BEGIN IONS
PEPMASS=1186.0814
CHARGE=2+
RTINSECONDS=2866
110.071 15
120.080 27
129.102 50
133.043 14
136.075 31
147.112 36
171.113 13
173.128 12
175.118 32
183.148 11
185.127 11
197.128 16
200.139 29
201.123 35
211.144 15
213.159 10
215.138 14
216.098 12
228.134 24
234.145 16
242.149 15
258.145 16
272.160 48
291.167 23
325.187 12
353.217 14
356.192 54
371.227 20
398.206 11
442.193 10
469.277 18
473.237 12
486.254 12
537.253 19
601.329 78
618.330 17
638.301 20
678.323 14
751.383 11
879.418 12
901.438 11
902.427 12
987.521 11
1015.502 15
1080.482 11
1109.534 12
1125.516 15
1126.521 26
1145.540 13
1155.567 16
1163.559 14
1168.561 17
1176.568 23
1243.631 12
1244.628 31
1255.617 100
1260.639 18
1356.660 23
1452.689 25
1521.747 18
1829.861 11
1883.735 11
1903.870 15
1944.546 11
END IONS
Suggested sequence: KLEDTWEITPPYFITSSESK (prob. 90%)
Elemental formula: C109H163N23O36
Calculated mass: 2370.1631 Da
Mass error: -6.3 ppm
Intensity explained: 32%
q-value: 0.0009
Protein match: Probable GTP-binding protein EngB (engB, A0A2D3LMQ0)
Precursor neutral mass: 2370.148 Da
Order not fixed by the main ion series: K1-E3, T5-E7, P10-F13, S16-E18
Assignments:
  120.080 immonium F
  129.102 y1-H2O
  136.075 immonium Y
  147.112 y1
  234.145 y2
  353.217 b3-H2O
  371.227 b3
  486.254 b4
  537.253 y5
  618.330 int(PPYFI)
  638.301 y6
  751.383 y7
  902.427 b7
  1015.502 b8
  1255.617 y11
  1356.660 y12

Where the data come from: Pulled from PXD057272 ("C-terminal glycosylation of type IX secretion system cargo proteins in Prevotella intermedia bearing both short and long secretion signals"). The origin of the sample is Prevotella intermedia ATCC 25611 = DSM 20706. Experimental condition: strain: ATCC 25611; medium: brain-heart infusion and tryptic soy broth with hemin, vitamin K and cysteine; time: 24 h growth. The peptides result from digestion with trypsin. For these measurements the instrument was Orbitrap Fusion Lumos.